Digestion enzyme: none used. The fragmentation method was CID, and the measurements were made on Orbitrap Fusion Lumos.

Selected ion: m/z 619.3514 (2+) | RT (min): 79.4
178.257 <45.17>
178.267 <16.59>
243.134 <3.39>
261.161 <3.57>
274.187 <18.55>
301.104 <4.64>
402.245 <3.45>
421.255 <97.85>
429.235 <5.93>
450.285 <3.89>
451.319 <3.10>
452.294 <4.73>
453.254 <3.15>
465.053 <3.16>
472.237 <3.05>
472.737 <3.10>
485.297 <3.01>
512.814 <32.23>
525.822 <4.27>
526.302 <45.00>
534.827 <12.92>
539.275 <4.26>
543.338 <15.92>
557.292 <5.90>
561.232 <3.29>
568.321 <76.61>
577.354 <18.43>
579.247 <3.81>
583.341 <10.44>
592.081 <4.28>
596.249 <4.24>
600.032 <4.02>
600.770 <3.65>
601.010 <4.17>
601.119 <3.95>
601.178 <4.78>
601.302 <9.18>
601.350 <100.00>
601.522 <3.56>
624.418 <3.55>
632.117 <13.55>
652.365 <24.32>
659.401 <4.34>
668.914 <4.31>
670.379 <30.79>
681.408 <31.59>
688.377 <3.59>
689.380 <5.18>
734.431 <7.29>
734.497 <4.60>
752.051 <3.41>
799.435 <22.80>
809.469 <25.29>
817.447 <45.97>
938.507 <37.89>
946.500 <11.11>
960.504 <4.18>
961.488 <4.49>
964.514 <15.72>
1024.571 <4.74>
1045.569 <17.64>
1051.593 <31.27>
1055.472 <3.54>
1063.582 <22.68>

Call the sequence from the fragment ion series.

The precursor m/z of 619.3514 at charge 2+ translates to a neutral mass of 1236.688 Da.

y ions: C-terminus first, starting mass water plus a proton (19.018):
y2 274.187: +255.169 = a gap that fits R + V (order open)
y3 421.255: +147.068 = F
y4 568.321: +147.066 = F
y5 681.408: +113.087 = L/I
y6 809.469: +128.061 = Q
y7 938.507: +129.038 = E
y8 1051.593: +113.086 = L/I
MH+ minus the last y ion: 186.10 = a gap that fits S + V (order open)

For the b series, read from the N-terminus and start from a proton (1.007):
b? 429.235: +428.228 = an unresolved gap
b? 557.292: +128.057 = Q
b? 670.379: +113.087 = L/I
b? 817.447: +147.068 = F
b? 964.514: +147.067 = F
b? 1063.582: +99.068 = V
Step from the last b ion to MH+ less water: 156.10 = R

Sequence with mass gaps: (186.10 Da)LEQLFFVR. Mass does not tell L from I, so L stands for either.

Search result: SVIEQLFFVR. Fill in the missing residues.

- SV: calculated 186.100, observed 186.10
Its calculated mass is 1236.687 Da, and the precursor gives 1236.688.

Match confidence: confident, 99%
Fragment ions:
int. IE: 243.134
int. LF: 261.161
y2: 274.187
y3: 421.255
b4: 429.235
y8 2+: 526.302
b5-H2O: 539.275
b5: 557.292
y4: 568.321
b6-H2O: 652.365
b6: 670.379
y5: 681.408
b7-H2O: 799.435
y6: 809.469
b7: 817.447
y7: 938.507
b8-H2O: 946.500
b8: 964.514
b9-H2O: 1045.569
y8: 1051.593
b9: 1063.582